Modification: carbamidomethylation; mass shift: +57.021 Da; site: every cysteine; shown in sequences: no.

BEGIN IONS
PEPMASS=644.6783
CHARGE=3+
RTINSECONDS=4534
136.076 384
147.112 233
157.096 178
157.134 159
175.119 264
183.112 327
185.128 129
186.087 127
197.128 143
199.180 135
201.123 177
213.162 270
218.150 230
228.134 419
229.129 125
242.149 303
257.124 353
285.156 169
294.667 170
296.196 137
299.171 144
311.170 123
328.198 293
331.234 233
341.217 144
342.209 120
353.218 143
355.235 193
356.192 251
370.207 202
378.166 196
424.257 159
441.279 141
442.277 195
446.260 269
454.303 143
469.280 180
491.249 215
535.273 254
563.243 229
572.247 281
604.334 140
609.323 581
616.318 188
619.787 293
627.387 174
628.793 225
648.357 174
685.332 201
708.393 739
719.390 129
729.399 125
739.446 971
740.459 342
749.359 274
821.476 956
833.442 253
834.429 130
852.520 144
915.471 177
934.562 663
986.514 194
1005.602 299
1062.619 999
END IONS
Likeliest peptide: VRM(+15.99)NVLADALNAISTAEK - 90%
Mods: oxidation on M3 | Precursor mass error: -0.8 ppm | Bond coverage: 10 of 17 | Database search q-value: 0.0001 | From protein: 40S ribosomal protein S15a (DPMN_024297, A0A9D4LNM8) | Residues: 2-19 | Residues the ladder does not order: V1-N4, A7-D8, S14-E17
Matched peaks:
- 147.112: y1
- 535.273: y5
- 616.318: b5
- 648.357: y6
- 708.393: y14++
- 719.390: y7
- 729.399: b6
- 833.442: y8
- 915.471: b8
- 986.514: b9
Likely also present: GAVGALLVYDIAK [z=2] - y2 218.150, b3 228.134, b4 285.156, y3 331.234, b5 356.192, y4 446.260, b6 469.280, y5 609.323, y7 821.476, y8 934.562, y9 1005.602, y10 1062.619

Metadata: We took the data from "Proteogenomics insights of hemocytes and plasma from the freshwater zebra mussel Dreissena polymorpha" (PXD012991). The sample is from Dreissena polymorpha. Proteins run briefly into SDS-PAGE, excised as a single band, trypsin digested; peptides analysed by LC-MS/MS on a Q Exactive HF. The digest was prepared with trypsin.